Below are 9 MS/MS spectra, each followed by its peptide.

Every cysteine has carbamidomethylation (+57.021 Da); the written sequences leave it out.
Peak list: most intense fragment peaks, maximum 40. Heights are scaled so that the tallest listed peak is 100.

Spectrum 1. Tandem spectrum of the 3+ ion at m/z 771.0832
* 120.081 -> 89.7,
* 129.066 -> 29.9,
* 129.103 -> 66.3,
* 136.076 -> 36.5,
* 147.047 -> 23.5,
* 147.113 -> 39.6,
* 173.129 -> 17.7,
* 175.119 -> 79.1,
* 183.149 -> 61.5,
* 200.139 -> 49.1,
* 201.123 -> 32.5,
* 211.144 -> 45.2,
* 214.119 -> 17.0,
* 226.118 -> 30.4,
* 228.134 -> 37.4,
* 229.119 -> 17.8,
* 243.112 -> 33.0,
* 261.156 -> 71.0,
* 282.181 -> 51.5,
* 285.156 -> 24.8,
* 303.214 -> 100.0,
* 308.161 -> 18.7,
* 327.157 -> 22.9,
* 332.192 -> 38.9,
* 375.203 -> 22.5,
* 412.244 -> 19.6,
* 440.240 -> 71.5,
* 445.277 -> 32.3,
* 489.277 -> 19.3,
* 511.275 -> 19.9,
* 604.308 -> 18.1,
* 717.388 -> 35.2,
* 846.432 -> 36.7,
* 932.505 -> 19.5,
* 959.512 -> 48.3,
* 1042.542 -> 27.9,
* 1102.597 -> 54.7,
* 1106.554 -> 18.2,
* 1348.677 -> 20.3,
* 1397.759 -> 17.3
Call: GANPLAVNLLELM[+15.9949]LELDADKR - firm, 99%
Labelled peaks:
b2 129.066
y1 175.119
b3 243.112
internal-PLA 282.181
internal-AVN 285.156
y2 303.214
y4 489.277
y5 604.308
y6 717.388
y7 846.432
y8 959.512
y9 1106.554
y11 1348.677
y12-CH4SO 1397.759

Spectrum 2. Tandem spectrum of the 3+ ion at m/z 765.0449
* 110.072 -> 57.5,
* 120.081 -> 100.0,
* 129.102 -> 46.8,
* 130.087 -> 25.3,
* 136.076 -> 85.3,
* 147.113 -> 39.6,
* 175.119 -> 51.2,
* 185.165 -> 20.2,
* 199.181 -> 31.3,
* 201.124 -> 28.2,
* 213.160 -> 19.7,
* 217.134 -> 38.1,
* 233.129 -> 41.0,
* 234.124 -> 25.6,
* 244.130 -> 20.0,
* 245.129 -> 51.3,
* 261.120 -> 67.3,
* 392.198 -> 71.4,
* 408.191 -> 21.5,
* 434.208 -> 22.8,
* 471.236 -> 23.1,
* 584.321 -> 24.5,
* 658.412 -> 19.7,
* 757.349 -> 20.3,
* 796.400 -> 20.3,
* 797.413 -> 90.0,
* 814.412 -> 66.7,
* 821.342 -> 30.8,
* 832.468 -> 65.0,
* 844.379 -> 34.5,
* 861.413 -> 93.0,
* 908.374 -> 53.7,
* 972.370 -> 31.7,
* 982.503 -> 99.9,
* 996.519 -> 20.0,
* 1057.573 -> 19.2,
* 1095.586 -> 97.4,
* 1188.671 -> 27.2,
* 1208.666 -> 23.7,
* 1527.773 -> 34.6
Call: VSFHLTEPALLISGSQDGM[+15.9949]M[+15.9949]K - good, 90%
Labelled peaks:
Imm-H 110.072
Imm-F 120.081
y1-H2O 129.102
y1-NH3 130.087
y1 147.113
y4-CH4SO 434.208
b4 471.236
b5 584.321
b7-H2O 796.400
b7 814.412
y8-CH4SO 821.342
y9-CH4SO 908.374
y9 972.370
b9 982.503
b10 1095.586
b11 1208.666

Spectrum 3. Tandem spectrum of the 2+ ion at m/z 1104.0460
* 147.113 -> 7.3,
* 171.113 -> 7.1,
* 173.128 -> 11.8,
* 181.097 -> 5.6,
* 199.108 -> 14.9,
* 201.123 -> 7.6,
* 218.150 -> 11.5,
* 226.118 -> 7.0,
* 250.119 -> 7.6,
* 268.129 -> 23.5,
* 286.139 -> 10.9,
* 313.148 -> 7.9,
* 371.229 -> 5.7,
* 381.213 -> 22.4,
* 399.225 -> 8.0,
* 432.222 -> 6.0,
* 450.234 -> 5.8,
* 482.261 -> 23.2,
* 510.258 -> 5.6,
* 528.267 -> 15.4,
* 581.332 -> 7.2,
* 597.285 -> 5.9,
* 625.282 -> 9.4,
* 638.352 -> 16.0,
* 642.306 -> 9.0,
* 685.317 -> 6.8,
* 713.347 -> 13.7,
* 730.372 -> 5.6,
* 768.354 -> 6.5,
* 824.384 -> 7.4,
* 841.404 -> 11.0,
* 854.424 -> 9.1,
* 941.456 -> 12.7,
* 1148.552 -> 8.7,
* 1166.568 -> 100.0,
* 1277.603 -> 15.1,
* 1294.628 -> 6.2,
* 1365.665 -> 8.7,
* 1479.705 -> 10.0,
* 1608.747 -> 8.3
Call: SLPTSLENAQPQSSEGVTYAK - firm, 99%
Labelled peaks:
y1 147.113
internal-PT-CO 171.113
a2 173.128
internal-PT-H2O 181.097
internal-PT 199.108
b2 201.123
y2 218.150
internal-QP 226.118
internal-PTS-H2O 268.129
internal-PTS 286.139
a4 371.229
y3 381.213
b4 399.225
y4 482.261
internal-PTSLE 528.267
y5 581.332
y6 638.352
internal-PTSLEN 642.306
y8 854.424
y9 941.456
y11-H2O 1148.552
y11 1166.568
y12-NH3 1277.603
y12 1294.628
y13 1365.665
y14 1479.705
y15 1608.747

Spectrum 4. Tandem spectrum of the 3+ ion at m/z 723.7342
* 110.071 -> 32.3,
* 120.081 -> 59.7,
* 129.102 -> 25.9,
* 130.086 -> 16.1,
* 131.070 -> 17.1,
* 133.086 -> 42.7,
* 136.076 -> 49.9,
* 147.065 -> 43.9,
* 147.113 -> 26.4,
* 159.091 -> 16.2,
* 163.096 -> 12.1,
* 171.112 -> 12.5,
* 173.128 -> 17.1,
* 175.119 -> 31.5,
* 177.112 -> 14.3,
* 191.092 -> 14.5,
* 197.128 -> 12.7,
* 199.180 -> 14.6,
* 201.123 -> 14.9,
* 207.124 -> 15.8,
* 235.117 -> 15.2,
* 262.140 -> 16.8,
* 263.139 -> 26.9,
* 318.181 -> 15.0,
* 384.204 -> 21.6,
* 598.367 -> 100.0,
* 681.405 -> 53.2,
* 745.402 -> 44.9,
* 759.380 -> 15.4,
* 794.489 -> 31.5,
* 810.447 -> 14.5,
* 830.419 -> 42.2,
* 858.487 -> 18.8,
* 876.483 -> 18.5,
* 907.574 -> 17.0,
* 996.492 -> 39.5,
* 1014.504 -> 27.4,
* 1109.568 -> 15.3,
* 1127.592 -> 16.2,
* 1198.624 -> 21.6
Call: FVHFIDAPSLALIM[+15.9949]PVVQR - firm, 99%
Labelled peaks:
Imm-H 110.071
Imm-F 120.081
internal-SL-CO 173.128
y1 175.119
internal-PV 197.128
internal-SL 201.123
b3 384.204
y5 598.367
y6-CH4SO 681.405
y6 745.402
b6 759.380
y7-CH4SO 794.489
b7 830.419
y7 858.487
y8-CH4SO 907.574
b9-H2O 996.492
b9 1014.504
b10-H2O 1109.568
b10 1127.592
b11 1198.624

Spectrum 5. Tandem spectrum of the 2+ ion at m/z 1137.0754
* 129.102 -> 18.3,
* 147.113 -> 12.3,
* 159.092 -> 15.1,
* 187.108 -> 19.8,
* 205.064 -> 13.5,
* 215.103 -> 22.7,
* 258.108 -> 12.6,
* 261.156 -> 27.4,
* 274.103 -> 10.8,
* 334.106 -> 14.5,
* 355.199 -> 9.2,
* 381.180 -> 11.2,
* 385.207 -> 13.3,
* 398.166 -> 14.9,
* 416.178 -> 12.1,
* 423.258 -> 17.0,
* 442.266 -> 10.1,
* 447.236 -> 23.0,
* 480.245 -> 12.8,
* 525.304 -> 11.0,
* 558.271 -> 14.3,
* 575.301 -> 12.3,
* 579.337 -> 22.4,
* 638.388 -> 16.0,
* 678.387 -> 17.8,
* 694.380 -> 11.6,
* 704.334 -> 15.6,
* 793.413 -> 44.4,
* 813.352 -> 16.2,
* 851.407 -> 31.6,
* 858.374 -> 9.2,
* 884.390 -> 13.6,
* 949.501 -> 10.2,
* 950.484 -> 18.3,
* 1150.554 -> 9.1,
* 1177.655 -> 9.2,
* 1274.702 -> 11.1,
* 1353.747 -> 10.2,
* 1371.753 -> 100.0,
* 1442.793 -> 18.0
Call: AASGEQTWAPPGEVVVDGVYLK - good, 90%
Labelled peaks:
y1-H2O 129.102
y1 147.113
Imm-W 159.092
internal-SGE 274.103
internal-PPGE 381.180
internal-GEVV 385.207
b5-H2O 398.166
b5 416.178
y3 423.258
internal-PPGEV 480.245
y6 694.380
b8-H2O 813.352
b9-H2O 884.390
y11 1177.655
y12 1274.702
y13-H2O 1353.747
y13 1371.753
y14 1442.793

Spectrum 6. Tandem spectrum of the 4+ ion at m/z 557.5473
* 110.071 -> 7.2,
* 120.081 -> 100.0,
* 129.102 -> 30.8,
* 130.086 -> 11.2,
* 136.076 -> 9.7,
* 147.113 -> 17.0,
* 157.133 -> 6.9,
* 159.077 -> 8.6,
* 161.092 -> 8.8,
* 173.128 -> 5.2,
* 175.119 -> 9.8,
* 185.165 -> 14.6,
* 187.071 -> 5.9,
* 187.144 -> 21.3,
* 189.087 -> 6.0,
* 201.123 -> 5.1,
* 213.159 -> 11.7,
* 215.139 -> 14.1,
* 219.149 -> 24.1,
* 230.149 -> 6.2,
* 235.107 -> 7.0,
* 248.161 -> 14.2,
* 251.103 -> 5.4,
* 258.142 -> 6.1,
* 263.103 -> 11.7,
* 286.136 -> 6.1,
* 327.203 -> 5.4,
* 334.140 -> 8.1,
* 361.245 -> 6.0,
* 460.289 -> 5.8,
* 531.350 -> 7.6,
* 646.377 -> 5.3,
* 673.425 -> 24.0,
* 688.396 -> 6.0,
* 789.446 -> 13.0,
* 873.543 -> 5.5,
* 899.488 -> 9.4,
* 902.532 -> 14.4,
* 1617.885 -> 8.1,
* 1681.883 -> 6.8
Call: VFDAIM[+15.9949]NFKKEEIDGLLTK - good, 90%
Labelled peaks:
Imm-F 120.081
y1-H2O 129.102
y1-NH3 130.086
y1 147.113
a2 219.149
y2-H2O 230.149
y2 248.161
internal-FDA 334.140
y3 361.245
y5 531.350
y6 646.377
y14-CH4SO 1617.885
y14 1681.883

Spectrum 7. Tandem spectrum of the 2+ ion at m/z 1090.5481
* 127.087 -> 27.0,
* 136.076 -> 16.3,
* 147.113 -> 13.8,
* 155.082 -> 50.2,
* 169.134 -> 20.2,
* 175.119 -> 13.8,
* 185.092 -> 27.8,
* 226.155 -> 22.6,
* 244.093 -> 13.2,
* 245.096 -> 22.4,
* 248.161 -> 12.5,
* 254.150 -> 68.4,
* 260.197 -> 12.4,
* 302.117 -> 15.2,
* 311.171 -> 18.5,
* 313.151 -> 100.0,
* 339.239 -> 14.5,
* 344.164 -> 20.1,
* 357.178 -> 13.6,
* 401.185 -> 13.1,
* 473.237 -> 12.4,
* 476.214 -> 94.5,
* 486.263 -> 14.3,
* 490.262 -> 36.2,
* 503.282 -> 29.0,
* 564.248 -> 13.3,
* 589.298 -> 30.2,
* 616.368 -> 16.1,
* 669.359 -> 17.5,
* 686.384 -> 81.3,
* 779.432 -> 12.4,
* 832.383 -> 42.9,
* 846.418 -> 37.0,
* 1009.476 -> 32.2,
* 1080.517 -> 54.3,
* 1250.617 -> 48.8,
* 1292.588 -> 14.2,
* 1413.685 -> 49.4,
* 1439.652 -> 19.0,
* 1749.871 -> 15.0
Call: GPVLGPM[+15.9949]VYGIAYCPVNQTK - firm, 99%
Labelled peaks:
a2 127.087
Imm-Y 136.076
y1 147.113
b2 155.082
a3 226.155
internal-PM[+15.9949] 245.096
y2 248.161
b3 254.150
internal-GPM[+15.9949] 302.117
internal-PVN 311.171
internal-PM[+15.9949]V 344.164
internal-GPM[+15.9949]V 401.185
y4-NH3 473.237
y4 490.262
internal-PM[+15.9949]VYG 564.248
y6-NH3 669.359
y6 686.384
y7 846.418
y8 1009.476
y9 1080.517
y11 1250.617
y12 1413.685
y16-CH4SO 1749.871

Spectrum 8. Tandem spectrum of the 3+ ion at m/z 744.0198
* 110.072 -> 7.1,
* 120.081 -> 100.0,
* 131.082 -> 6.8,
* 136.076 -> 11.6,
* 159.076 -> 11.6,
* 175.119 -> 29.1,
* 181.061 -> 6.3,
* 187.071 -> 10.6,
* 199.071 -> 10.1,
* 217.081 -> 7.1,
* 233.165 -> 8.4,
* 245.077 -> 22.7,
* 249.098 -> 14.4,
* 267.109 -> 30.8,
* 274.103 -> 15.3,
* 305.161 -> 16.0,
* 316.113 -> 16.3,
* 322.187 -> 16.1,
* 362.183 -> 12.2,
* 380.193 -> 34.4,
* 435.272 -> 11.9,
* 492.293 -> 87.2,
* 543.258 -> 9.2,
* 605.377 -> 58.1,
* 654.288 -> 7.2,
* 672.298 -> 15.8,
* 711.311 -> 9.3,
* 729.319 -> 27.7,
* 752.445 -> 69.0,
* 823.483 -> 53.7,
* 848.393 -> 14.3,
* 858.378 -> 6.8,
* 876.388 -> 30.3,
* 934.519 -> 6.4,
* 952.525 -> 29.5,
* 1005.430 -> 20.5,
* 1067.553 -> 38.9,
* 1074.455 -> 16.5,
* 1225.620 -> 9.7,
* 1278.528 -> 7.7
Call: EHIYEGFESADEAFIGLFR - firm, 99%
Labelled peaks:
Imm-H 110.072
Imm-F 120.081
internal-SA-CO 131.082
Imm-Y 136.076
internal-SA 159.076
y1 175.119
internal-EG 187.071
internal-ES-H2O 199.071
internal-ES 217.081
internal-DE 245.077
b2-H2O 249.098
b2 267.109
internal-SAD 274.103
y2-NH3 305.161
internal-ADE 316.113
y2 322.187
b3-H2O 362.183
b3 380.193
y3 435.272
y4 492.293
b4 543.258
y5 605.377
b5-H2O 654.288
b5 672.298
b6-H2O 711.311
b6 729.319
y6 752.445
y7 823.483
a7 848.393
b7-H2O 858.378
b7 876.388
y8-H2O 934.519
y8 952.525
b8 1005.430
y9 1067.553
b9-H2O 1074.455
y11 1225.620
b11 1278.528

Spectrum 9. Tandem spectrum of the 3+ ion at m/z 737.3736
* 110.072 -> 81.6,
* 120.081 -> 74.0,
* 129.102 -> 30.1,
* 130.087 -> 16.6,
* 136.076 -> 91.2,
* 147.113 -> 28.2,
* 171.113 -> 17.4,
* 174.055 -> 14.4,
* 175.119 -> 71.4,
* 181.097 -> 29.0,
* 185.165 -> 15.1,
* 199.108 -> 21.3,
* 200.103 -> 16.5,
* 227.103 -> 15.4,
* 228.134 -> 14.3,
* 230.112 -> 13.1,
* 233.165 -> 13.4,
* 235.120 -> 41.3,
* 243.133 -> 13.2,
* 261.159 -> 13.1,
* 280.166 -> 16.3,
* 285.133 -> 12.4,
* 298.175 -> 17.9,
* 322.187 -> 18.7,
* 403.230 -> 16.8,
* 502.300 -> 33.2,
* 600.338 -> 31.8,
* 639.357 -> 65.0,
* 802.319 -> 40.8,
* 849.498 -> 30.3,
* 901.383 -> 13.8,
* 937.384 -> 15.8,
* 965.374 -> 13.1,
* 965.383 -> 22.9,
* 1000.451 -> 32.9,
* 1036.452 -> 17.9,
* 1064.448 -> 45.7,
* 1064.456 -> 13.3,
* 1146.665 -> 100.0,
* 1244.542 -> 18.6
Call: M[+15.9949]GPEFSHYVPTVLPHVIDR - good, 90%
Labelled peaks:
Imm-H 110.072
Imm-F 120.081
Imm-Y 136.076
internal-PT-CO 171.113
y1 175.119
internal-PT-H2O 181.097
internal-PT 199.108
internal-PE 227.103
internal-PH 235.120
internal-VPT-H2O 280.166
internal-VPT 298.175
y3 403.230
y4 502.300
y5 639.357
b7 802.319
y7 849.498
b8-CH4SO 901.383
a8 937.384
b8 965.383
b9-CH4SO 1000.451
a9 1036.452
b9 1064.448
y10 1146.665
b11-H2O 1244.542

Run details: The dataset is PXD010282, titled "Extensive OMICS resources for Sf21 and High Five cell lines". Species listed for the study: Spodoptera frugiperda and Trichoplusia ni. The digestion used trypsin. Processing: isotope clusters collapsed and converted to charge 1; other peaks left as measured.